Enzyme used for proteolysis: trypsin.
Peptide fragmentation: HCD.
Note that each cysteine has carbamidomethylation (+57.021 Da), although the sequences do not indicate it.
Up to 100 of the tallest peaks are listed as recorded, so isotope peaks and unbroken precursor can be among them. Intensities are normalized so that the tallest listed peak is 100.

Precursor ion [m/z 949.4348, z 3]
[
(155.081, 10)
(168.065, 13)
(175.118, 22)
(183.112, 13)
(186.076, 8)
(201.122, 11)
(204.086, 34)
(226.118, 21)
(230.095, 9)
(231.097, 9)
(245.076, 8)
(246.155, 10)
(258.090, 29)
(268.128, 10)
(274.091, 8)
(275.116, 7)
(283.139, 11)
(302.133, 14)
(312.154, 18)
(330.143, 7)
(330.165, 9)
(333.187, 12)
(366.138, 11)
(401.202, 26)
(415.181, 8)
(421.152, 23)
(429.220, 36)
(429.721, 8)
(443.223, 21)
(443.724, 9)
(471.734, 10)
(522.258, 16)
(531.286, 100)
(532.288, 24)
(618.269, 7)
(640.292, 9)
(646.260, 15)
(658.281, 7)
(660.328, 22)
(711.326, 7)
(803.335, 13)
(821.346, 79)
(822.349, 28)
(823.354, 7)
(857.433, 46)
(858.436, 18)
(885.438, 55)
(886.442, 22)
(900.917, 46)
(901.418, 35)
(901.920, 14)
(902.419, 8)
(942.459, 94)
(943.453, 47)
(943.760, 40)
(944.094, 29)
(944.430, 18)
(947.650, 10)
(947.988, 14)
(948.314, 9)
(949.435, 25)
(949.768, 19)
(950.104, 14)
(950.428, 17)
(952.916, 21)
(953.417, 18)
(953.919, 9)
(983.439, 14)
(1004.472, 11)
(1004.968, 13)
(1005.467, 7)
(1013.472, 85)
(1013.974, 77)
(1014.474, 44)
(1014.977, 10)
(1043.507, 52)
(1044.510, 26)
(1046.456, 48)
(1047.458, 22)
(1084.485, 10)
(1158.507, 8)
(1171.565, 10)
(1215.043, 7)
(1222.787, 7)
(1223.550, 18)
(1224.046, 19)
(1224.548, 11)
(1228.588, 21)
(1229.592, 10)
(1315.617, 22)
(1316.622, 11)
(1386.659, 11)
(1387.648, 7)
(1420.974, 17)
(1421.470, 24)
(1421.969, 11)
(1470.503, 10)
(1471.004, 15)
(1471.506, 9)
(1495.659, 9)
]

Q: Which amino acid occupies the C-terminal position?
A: Arginine, written R.

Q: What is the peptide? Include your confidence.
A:
#1 VTEAPCYPGAPSTEASGQTGPQEPTSAR (prob. 99%)

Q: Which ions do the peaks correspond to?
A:
ion	m/z
y1	175.118
y2	246.155
y3	333.187
y5	531.286
y6	660.328
y8	885.438
y8^2+	443.223
y9	942.459
y9^2+	471.734
y10	1043.507
y10^2+	522.258
y11	1171.565
y12	1228.588
y13	1315.617
y14	1386.659
y18^2+	900.917
y21^2+	1013.472
y24^2+	1223.550
b2	201.122
b3	330.165
b4	401.202
b6	658.281
b7	821.346
b10	1046.456
y21-18^2+	1004.472
b2-18	183.112
b3-18	312.154
b7-18	803.335
prec-17^3+	943.760
prec^3+	949.435
internal PG	155.081
internal PQ	226.118
internal PC-28	230.095
internal TE	231.097
internal PC	258.090
internal GPQ	283.139
internal TEA	302.133
internal PSTE	415.181
internal PCY	421.152
internal PQEPTS	640.292
internal PCYPGA	646.260
y8^2+ isotope	443.724
y5 isotope	532.288
b7 isotope	822.349
b7 2nd isotope	823.354
y8 isotope	886.442
y18^2+ isotope	901.418
y18^2+ 2nd isotope	901.920
y18^2+ 3rd isotope	902.419
prec-17^3+ isotope	944.094
prec-17^3+ 2nd isotope	944.430
prec^3+ isotope	949.768
prec^3+ 2nd isotope	950.104
y21-18^2+ isotope	1004.968
y21-18^2+ 2nd isotope	1005.467
y21^2+ isotope	1013.974
y21^2+ 2nd isotope	1014.474
y21^2+ 3rd isotope	1014.977
y10 isotope	1044.510
b10 isotope	1047.458
y24^2+ isotope	1224.046
y24^2+ 2nd isotope	1224.548
y12 isotope	1229.592
y13 isotope	1316.622